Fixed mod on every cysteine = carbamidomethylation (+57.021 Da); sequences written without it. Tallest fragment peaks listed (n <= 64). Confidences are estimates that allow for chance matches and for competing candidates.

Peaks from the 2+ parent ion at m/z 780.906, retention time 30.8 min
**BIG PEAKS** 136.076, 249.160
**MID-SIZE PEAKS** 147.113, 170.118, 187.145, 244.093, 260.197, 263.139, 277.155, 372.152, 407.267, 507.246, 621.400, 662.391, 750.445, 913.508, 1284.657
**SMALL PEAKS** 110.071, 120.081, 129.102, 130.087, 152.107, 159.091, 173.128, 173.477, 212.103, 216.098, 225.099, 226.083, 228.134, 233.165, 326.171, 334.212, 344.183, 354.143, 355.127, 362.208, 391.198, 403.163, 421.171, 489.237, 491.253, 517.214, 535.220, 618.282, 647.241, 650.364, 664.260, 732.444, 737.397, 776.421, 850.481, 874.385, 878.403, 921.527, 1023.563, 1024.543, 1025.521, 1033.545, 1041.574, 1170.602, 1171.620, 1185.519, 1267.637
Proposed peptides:
#1 YINEQYEK[hydroxyisobutyryl]FLK (high, 90%)
PTMs: hydroxyisobutyrylation on K8 | Formula: C74H109N15O22 | Share of listed intensity explained: 75% | Bonds covered: 9 of 10 | Protein: Neuronal-specific septin-3 (Septin3, Q9Z1S5) | Organism: Mus musculus | Measured neutral mass: 1559.797 Da
Annotation: Y immonium (136.076); a2 (249.160); y9 (1284.657); y4 (621.400); y6 (913.508); y3 (407.267); y1 (147.113); int(NEQ) (372.152); b2 (277.155); y5 (750.445); int(YEK[hydroxyisobutyryl]) (507.246); int(NE) (244.093); y2 (260.197); y7 (1041.574); y1-H2O (129.102); y1-NH3 (130.087); y8 (1170.602); int(NE-CO) (216.098); F immonium (120.081); b3 (391.198); y7-NH3 (1024.543); int(NE-H2O) (226.083); int(EQY) (421.171); int(EK[hydroxyisobutyryl]) (344.183); int(NEQY) (535.220); y9-NH3 (1267.637); int(EK[hydroxyisobutyryl]F) (491.253); int(K[hydroxyisobutyryl]F-CO) (334.212); int(K[hydroxyisobutyryl]F) (362.208); int(IN) (228.134); int(EK[hydroxyisobutyryl]-H2O) (326.171); int(YEK[hydroxyisobutyryl]-H2O) (489.237); y7-H2O (1023.563); int(EQY-H2O) (403.163); int(NEQ-H2O) (354.143)

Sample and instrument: The sample derives from Mus musculus. Proteins were cut into peptides with trypsin. The instrument was Q Exactive Plus, and the fragmentation method was HCD.